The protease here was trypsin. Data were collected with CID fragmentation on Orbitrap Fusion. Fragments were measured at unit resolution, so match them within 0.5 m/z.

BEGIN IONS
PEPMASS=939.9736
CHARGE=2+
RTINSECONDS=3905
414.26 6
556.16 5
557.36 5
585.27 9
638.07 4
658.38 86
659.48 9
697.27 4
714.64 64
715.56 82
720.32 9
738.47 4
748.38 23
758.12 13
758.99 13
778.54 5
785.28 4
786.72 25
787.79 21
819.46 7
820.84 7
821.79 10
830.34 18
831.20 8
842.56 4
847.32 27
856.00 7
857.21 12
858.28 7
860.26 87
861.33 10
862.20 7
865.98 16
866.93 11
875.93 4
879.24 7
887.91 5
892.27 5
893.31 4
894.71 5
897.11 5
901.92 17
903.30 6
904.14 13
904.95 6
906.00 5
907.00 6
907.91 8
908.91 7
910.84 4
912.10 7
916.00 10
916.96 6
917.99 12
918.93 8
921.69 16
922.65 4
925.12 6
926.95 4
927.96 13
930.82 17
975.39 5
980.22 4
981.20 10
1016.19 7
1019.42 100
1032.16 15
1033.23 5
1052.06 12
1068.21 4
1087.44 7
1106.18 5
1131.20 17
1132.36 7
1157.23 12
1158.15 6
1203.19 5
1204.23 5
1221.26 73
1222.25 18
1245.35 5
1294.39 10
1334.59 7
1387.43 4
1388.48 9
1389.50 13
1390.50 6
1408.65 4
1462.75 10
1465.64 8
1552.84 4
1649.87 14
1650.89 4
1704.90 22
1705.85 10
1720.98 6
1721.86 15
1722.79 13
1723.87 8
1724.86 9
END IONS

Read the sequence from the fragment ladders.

The neutral mass of the precursor (m/z 939.9736, 2+) is 1877.933 Da.

y ladder (C-terminus first), start = water + proton (19.018):
y? 658.38: +639.36 = an unread stretch
y? 860.26: +201.88 = a gap that may be A + M, or D + S, or T + T (this step gives no order)
y? 975.39: +115.13 = D
y? 1032.16: +56.77 = G
y? 1131.20: +99.04 = V
y? 1294.39: +163.19 = Y
y? 1408.65: +114.26 = N
y? 1465.64: +56.99 = G
Last y ion to whole peptide (MH+): 413.30 = a gap that may be A + L/I, or P + S, after taking off the terminal +229.16 (this step gives no order)

Here is the b series, read from the N-terminus and starting from a proton (1.007):
b2 414.26: +413.25 = a gap that may be A + L/I, or P + S, after taking off the terminal +229.16 (this step gives no order)
b4 585.27: +171.01 = a gap that may be G + N (this step gives no order)
b5 748.38: +163.11 = Y
b6 847.32: +98.94 = V
b7 904.14: +56.82 = G
b8 1019.42: +115.28 = D
b10 1221.26: +201.84 = a gap that may be A + M, or D + S, or T + T (this step gives no order)
b11 1334.59: +113.33 = L/I
b12 1462.75: +128.16 = Q
b14 1704.90: +242.15 = a gap that may be E + L/I, or N + Q (this step gives no order)
What is left from the last b ion to MH+ less water: 156.03 = R

Result: [gap 413.25]GNYVGD[gap 201.84]LQ[gap 242.15]R, incomplete where a mass is shown. L stands for leucine or isoleucine, which have the same mass.

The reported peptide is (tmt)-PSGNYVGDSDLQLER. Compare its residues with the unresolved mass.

- (tmt)-PS: calculated 413.248, observed 413.25
- SD: calculated 202.059, observed 201.84
- LE: calculated 242.127, observed 242.15
Whole peptide: calculated 1877.932 Da, measured 1877.933.

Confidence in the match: 99%
Peak identities: 1019.42 is b8 | 860.26 is y7 | 658.38 is y5 | 1221.26 is b10 | 847.32 is b6 | 748.38 is b5 | 1704.90 is b14 | 1222.25 is b10 iso1 | 830.34 is b6-NH3 | 1131.20 is y10 | 930.82 is prec-H2O++ | 1032.16 is y9 | 904.14 is b7 | 1294.39 is y11 | 1705.85 is b14 iso1 | 1462.75 is b12 | 861.33 is y7 iso1 | 585.27 is b4 | 720.32 is a5 | 659.48 is y5 iso1 | 831.20 is b6-NH3 iso1 | 1465.64 is y13 | 819.46 is a6 | 1334.59 is b11 | 1132.36 is y10 iso1 | 904.95 is b7 iso1 | 414.26 is b2 | 1033.23 is y9 iso1 | 975.39 is y8 | 1408.65 is y12